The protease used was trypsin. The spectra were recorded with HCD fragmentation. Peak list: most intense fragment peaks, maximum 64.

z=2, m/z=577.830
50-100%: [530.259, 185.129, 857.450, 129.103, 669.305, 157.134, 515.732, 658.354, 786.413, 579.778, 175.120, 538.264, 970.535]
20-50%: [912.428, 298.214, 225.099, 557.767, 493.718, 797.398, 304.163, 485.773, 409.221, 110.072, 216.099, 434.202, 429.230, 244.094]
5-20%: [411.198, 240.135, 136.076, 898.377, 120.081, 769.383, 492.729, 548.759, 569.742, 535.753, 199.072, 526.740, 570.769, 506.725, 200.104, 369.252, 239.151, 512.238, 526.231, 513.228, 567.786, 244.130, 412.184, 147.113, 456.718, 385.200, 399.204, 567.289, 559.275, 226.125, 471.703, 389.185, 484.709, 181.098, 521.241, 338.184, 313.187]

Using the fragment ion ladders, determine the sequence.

The neutral mass is 1153.645 Da for the 2+ precursor at m/z 577.830.

Reading from the C-terminal end, the y series starts at water plus a proton (19.018):
y1 175.120: +156.102 = R
y2 304.163: +129.043 = E
y4 530.259: +226.096 = tentatively E + P, order unknown
y5 658.354: +128.095 = K
y6 786.413: +128.059 = Q
y7 857.450: +71.037 = A
y8 970.535: +113.085 = L/I
From the last y ion to the whole peptide (MH+): 184.12 = tentatively A + L/I, order unknown

b ladder as read from the N-terminus, with a proton (1.007) as the base:
b2 185.129: +184.122 = tentatively A + L/I, order unknown
b3 298.214: +113.085 = L/I
b4 369.252: +71.038 = A

That gives <gap 184.122>LAQK<gap 226.096>ER; these steps do not settle the rest. I and L are not distinguished.

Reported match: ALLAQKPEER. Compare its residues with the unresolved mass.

184.122: AL, 184.121 by calculation
226.096: PE, 226.095 by calculation
Whole peptide: calculated 1153.646 Da, measured 1153.645.

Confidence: very strong, 99%
Explained peaks:
y1 175.120
y2 304.163
y4 530.259
y5 658.354
y6 786.413
y7 857.450
y7++ 429.230
y8 970.535
y8++ 485.773
b2 185.129
b3 298.214
b4 369.252
y4-NH3 513.228
y6-NH3 769.383
y6-NH3++ 385.200
a2 157.134
internal AQ 200.104
internal LAQ 313.187
Apparently also in the isolation window: NEDKMEFSR (2+, m/z 578.26): b2 244.094, y3 409.221, y4 538.264, y5 669.305, y6 797.398, y7 912.428